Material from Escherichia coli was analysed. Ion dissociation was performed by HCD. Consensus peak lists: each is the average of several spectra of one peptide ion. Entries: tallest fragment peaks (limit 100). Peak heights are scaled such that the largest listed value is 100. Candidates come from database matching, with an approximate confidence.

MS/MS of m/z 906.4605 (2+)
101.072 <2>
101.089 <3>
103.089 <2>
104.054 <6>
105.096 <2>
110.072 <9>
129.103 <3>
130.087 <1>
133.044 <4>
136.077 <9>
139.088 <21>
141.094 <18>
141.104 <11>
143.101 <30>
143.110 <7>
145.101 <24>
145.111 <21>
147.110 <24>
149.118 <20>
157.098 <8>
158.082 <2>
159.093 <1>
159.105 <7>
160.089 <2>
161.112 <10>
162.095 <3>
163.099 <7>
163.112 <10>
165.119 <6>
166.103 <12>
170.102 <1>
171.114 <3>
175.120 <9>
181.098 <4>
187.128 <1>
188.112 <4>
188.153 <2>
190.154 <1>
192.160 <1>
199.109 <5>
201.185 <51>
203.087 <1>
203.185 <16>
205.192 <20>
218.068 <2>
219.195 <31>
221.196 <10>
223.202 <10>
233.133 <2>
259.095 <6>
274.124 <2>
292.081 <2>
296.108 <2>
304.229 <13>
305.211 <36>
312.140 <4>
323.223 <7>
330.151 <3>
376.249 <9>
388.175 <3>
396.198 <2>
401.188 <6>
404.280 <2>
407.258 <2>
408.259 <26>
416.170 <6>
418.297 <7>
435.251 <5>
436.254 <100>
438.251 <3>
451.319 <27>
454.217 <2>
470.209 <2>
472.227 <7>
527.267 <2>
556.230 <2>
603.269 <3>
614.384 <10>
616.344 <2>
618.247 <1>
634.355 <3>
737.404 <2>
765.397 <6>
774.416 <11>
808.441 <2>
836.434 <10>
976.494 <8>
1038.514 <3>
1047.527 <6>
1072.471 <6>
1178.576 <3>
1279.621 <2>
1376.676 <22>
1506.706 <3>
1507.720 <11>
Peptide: [iTRAQ8plex]-MPTMAAMC[Carbamidomethyl]YK[iTRAQ8plex] - 99%
Modified residues: an iTRAQ 8-plex tag on the N-terminus, carbamidomethylation on C8 and an iTRAQ 8-plex tag on K10 | Matched intensity: 37% | Bonds covered: 8 of 9 | Protein match: Citrate synthase (gltA, P0ABH7) | Order taken from the database: A6-M7
Peaks accounted for: 104.054 immonium M, 133.044 immonium C(cam), 136.077 immonium Y, 274.124 int(MAA), 305.211 whole tag, 312.140 int(PTM-H2O), 330.151 int(PTM), 401.188 int(PTMA), 408.259 a(1), 436.254 b(1), 451.319 y(1), 472.227 int(PTMAA), 603.269 int(PTMAAM), 614.384 y(2), 616.344 b(3)-H2O, 634.355 b(3), 737.404 a(4), 765.397 b(4), 774.416 y(3), 808.441 a(5), 836.434 b(5), 976.494 y(5), 1038.514 b(7), 1047.527 y(6), 1178.576 y(7), 1279.621 y(8), 1376.676 y(9)